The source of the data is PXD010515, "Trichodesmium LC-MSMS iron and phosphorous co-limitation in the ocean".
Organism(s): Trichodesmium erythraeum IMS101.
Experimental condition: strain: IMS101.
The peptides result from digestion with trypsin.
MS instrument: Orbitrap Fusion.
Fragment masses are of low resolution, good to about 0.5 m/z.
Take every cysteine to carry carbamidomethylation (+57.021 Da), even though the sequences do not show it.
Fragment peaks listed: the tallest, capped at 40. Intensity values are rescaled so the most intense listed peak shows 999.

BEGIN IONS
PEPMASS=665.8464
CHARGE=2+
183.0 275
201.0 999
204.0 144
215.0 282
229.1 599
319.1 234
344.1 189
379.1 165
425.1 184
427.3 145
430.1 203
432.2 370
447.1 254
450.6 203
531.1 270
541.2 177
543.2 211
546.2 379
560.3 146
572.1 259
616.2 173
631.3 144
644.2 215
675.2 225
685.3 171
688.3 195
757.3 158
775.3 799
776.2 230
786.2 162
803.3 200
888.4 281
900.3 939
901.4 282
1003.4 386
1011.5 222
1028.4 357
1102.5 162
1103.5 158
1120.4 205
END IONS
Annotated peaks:
m/z 204.0: y2
m/z 319.1: y3
m/z 432.2: y4
m/z 560.3: y5
m/z 631.3: y6
m/z 688.3: y7
m/z 775.3: y8
m/z 888.4: y9
m/z 1003.4: y10
m/z 1102.5: y11
m/z 229.1: b2
m/z 543.2: y5-NH3
m/z 757.3: y8-H2O
m/z 425.1: b4-H2O
m/z 201.0: a2
m/z 776.2: y8 13C
Top candidate: EVVDISGAQLN(deam)GK
Estimated probability: 98%
Calculated mass: 1329.6776 Da
Precursor mass error: +0.5 ppm
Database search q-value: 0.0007
Protein: LamG-like jellyroll fold domain-containing protein (Tery_2255, Q112U0)
Organism: Trichodesmium erythraeum
Neutral mass: 1329.678 Da